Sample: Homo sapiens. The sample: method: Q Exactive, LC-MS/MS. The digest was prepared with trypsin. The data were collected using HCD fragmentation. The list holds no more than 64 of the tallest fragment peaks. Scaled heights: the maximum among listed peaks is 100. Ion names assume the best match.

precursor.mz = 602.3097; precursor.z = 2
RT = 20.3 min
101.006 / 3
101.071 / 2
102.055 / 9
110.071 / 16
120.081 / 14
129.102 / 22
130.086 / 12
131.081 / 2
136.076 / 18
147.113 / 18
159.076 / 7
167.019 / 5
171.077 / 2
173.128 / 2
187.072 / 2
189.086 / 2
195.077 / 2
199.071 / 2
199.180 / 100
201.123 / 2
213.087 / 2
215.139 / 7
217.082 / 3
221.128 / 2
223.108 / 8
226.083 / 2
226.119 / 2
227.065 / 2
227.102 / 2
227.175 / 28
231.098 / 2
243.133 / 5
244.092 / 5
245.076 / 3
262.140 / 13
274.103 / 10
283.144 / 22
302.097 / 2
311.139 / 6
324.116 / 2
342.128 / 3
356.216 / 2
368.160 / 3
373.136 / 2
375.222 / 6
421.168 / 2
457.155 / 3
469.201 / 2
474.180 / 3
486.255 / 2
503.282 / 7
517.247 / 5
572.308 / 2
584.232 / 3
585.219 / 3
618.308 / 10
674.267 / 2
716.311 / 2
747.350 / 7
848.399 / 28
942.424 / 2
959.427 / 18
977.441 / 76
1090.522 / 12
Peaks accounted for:
* 199.180 = a2+
* 977.441 = y8+
* 227.175 = b2+
* 848.399 = y7+
* 129.102 = y1-H2O+
* 959.427 = y8-H2O+
* 147.113 = y1+
* 262.140 = y2+
* 1090.522 = y9+
* 130.086 = y1-NH3+
* 618.308 = y5+
* 102.055 = E immonium
* 747.350 = y6+
* 215.139 = internal-IE-CO
* 503.282 = y4+
* 375.222 = y3+
* 243.133 = internal-IE
* 244.092 = internal-DQ
* 217.082 = internal-ED-CO
* 474.180 = internal-TEDQ
* 245.076 = internal-ED
* 101.071 = Q immonium
* 213.087 = internal-ET-H2O
* 231.098 = internal-ET
* 356.216 = b3+
* 486.255 = y4-NH3+
* 227.065 = internal-ED-H2O
* 373.136 = internal-EDQ
Possible identities:
* IIETEDQIDK (prob. 99%)
PTMs: none; Calculated mass: 1202.6030 Da; Intensity explained: 71%; Bonds covered: 9 of 9; From protein: Melanoma inhibitory activity protein 2 (MIA2, Q96PC5); Position in protein: 432-441; Neutral mass: 1202.605 Da; Residues the ladder does not order: none